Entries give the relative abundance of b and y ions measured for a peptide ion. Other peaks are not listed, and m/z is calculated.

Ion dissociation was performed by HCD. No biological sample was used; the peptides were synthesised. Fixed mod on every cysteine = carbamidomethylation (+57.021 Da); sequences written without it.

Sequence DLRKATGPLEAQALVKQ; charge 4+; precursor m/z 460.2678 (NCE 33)
ion at 147.076, 500 "y1+";
ion at 229.118, 80 "b2+";
ion at 244.166, 120 "y4++";
ion at 257.161, 20 "b4++";
ion at 275.171, 999 "y2+";
ion at 279.684, 30 "y5++";
ion at 343.713, 20 "y6++";
ion at 361.205, 30 "b10+++";
ion at 371.714, 250 "b7++";
ion at 374.240, 619 "y3+";
ion at 384.884, 10 "b11+++";
ion at 385.219, 100 "b3+";
ion at 420.240, 170 "b8++";
ion at 451.249, 140 "b13+++";
ion at 476.782, 470 "b9++";
ion at 487.324, 340 "y4+";
ion at 513.314, 40 "b4+";
ion at 541.304, 799 "b10++";
ion at 558.361, 450 "y5+";
ion at 576.822, 579 "b11++";
ion at 577.332, 350 "y11++";
ion at 584.352, 50 "b5+";
ion at 640.852, 180 "b12++";
ion at 676.370, 80 "b13++";
ion at 685.399, 40 "b6+";
ion at 686.420, 30 "y6+";
ion at 742.421, 60 "b7+";
ion at 952.557, 20 "b9+";
ion at 1081.600, 20 "b10+"

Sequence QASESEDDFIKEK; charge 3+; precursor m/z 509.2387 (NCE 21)
ion at 200.103, 55 "b2+";
ion at 332.705, 55 "y5++";
ion at 390.219, 111 "y6++";
ion at 447.732, 111 "y7++";
ion at 512.253, 222 "y8++";
ion at 555.769, 999 "y9++";
ion at 620.291, 222 "y10++";
ion at 663.807, 444 "y11++";
ion at 699.325, 111 "y12++"

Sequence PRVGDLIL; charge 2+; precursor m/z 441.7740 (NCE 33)
ion at 132.102, 210 "y1+";
ion at 245.186, 40 "y2+";
ion at 254.161, 30 "b2+";
ion at 263.143, 110 "b5++";
ion at 319.685, 20 "b6++";
ion at 525.278, 819 "b5+";
ion at 638.362, 999 "b6+";
ion at 751.446, 200 "b7+"

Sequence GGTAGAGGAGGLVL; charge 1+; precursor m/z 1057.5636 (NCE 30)
ion at 216.098, 143 "b3+";
ion at 231.170, 119 "y2+";
ion at 344.156, 214 "b5+";
ion at 415.194, 309 "b6+";
ion at 472.215, 190 "b7+";
ion at 529.237, 428 "b8+";
ion at 586.356, 190 "y7+";
ion at 600.274, 452 "b9+";
ion at 643.377, 262 "y8+";
ion at 657.295, 380 "b10+";
ion at 714.317, 595 "b11+";
ion at 771.436, 214 "y10+";
ion at 827.401, 999 "b12+";
ion at 926.469, 547 "b13+"

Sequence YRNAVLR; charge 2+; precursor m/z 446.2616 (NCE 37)
ion at 175.119, 999 "y1+";
ion at 253.130, 50 "b4++";
ion at 288.203, 120 "y2+";
ion at 320.172, 150 "b2+";
ion at 364.730, 120 "y6++";
ion at 387.271, 120 "y3+";
ion at 434.215, 130 "b3+";
ion at 458.309, 240 "y4+";
ion at 505.252, 420 "b4+";
ion at 572.352, 789 "y5+";
ion at 604.320, 629 "b5+";
ion at 717.404, 170 "b6+"

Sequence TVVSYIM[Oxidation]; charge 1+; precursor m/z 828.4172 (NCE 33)
ion at 166.053, 599 "y1+";
ion at 201.123, 470 "b2+";
ion at 279.137, 999 "y2+";
ion at 300.192, 220 "b3+";
ion at 387.224, 140 "b4+";
ion at 442.201, 140 "y3+";
ion at 529.233, 130 "y4+"

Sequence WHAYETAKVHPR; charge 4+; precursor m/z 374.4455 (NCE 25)
ion at 136.589, 200 "y2++";
ion at 137.082, 30 "y3+++";
ion at 175.119, 160 "y1+";
ion at 205.119, 60 "y3++";
ion at 236.482, 20 "y6+++";
ion at 254.653, 60 "y4++";
ion at 270.164, 240 "y7+++";
ion at 272.172, 819 "y2+";
ion at 318.701, 370 "y5++";
ion at 324.146, 420 "b2+";
ion at 344.148, 40 "b5++";
ion at 354.219, 629 "y6++";
ion at 367.533, 50 "y9+++";
ion at 391.212, 100 "y10+++";
ion at 394.672, 20 "b6++";
ion at 395.183, 350 "b3+";
ion at 404.743, 999 "y7++";
ion at 408.537, 40 "b10+++";
ion at 409.231, 519 "y3+";
ion at 436.898, 829 "y11+++";
ion at 469.264, 420 "y8++";
ion at 508.299, 609 "y4+";
ion at 550.796, 150 "y9++";
ion at 558.246, 240 "b4+";
ion at 586.315, 100 "y10++";
ion at 612.301, 20 "b10++";
ion at 636.394, 160 "y5+";
ion at 687.289, 120 "b5+";
ion at 707.431, 50 "y6+";
ion at 788.336, 20 "b6+";
ion at 808.479, 20 "y7+"

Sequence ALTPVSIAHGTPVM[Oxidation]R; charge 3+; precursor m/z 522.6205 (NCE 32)
ion at 175.119, 70 "y1+";
ion at 185.128, 629 "b2+";
ion at 259.641, 50 "y4++";
ion at 286.176, 200 "b3+";
ion at 407.205, 170 "y7++";
ion at 421.223, 10 "y3+";
ion at 442.724, 80 "y8++";
ion at 499.266, 60 "y9++";
ion at 518.276, 250 "y4+";
ion at 542.782, 500 "y10++";
ion at 569.329, 30 "b6+";
ion at 592.316, 350 "y11++";
ion at 619.323, 70 "y5+";
ion at 640.843, 999 "y12++";
ion at 676.345, 400 "y6+";
ion at 691.366, 420 "y13++";
ion at 813.404, 250 "y7+";
ion at 884.441, 160 "y8+";
ion at 997.525, 20 "y9+";
ion at 1084.557, 80 "y10+";
ion at 1183.625, 10 "y11+"

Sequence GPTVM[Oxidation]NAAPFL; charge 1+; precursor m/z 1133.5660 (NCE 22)
ion at 376.223, 30 "y3+";
ion at 447.260, 10 "y4+";
ion at 502.233, 30 "b5+";
ion at 616.276, 40 "b6+";
ion at 687.313, 160 "b7+";
ion at 758.350, 999 "b8+";
ion at 779.376, 50 "y7+";
ion at 855.403, 40 "b9+";
ion at 878.444, 20 "y8+";
ion at 1002.471, 200 "b10+"

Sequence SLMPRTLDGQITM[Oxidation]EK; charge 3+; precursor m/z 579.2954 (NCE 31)
ion at 147.113, 90 "y1+";
ion at 201.123, 579 "b2+";
ion at 276.155, 50 "y2+";
ion at 319.165, 10 "y5++";
ion at 332.164, 30 "b3+";
ion at 423.191, 70 "y3+";
ion at 524.238, 250 "y4+";
ion at 576.284, 20 "y10++";
ion at 637.323, 150 "y5+";
ion at 654.335, 30 "y11++";
ion at 686.365, 20 "b6+";
ion at 702.861, 999 "y12++";
ion at 765.381, 10 "y6+";
ion at 768.381, 759 "y13++";
ion at 799.449, 30 "b7+";
ion at 822.403, 90 "y7+";
ion at 824.923, 20 "y14++";
ion at 914.476, 40 "b8+";
ion at 937.430, 20 "y8+";
ion at 971.498, 40 "b9+";
ion at 1099.556, 50 "b10+"

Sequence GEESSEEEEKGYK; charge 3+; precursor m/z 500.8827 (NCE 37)
ion at 147.113, 400 "y1+";
ion at 187.071, 999 "b2+";
ion at 248.150, 10 "y4++";
ion at 310.176, 150 "y2+";
ion at 312.671, 30 "y5++";
ion at 316.114, 50 "b3+";
ion at 367.198, 639 "y3+";
ion at 377.193, 40 "y6++";
ion at 441.714, 130 "y7++";
ion at 495.293, 390 "y4+";
ion at 506.235, 150 "y8++";
ion at 549.751, 450 "y9++";
ion at 593.267, 380 "y10++";
ion at 624.335, 310 "y5+";
ion at 657.788, 60 "y11++";
ion at 753.378, 440 "y6+";
ion at 882.420, 539 "y7+";
ion at 1011.463, 230 "y8+";
ion at 1098.495, 160 "y9+";
ion at 1185.527, 30 "y10+"

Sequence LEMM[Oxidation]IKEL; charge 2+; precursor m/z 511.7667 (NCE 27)
ion at 132.102, 170 "y1+";
ion at 243.134, 929 "b2+";
ion at 261.145, 40 "y2+";
ion at 325.183, 20 "y5++";
ion at 374.174, 60 "b3+";
ion at 389.239, 260 "y3+";
ion at 390.703, 230 "y6++";
ion at 446.219, 80 "b7++";
ion at 455.225, 30 "y7++";
ion at 502.324, 170 "y4+";
ion at 521.210, 140 "b4+";
ion at 634.294, 80 "b5+";
ion at 649.359, 190 "y5+";
ion at 762.389, 110 "b6+";
ion at 780.399, 999 "y6+";
ion at 891.431, 210 "b7+";
ion at 909.442, 400 "y7+"

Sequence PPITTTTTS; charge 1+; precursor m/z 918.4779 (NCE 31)
ion at 195.113, 230 "b2+";
ion at 207.098, 50 "y2+";
ion at 308.197, 999 "b3+";
ion at 409.245, 869 "b4+";
ion at 510.292, 470 "b5+";
ion at 611.340, 340 "b6+";
ion at 712.388, 290 "b7+";
ion at 821.425, 290 "y8+"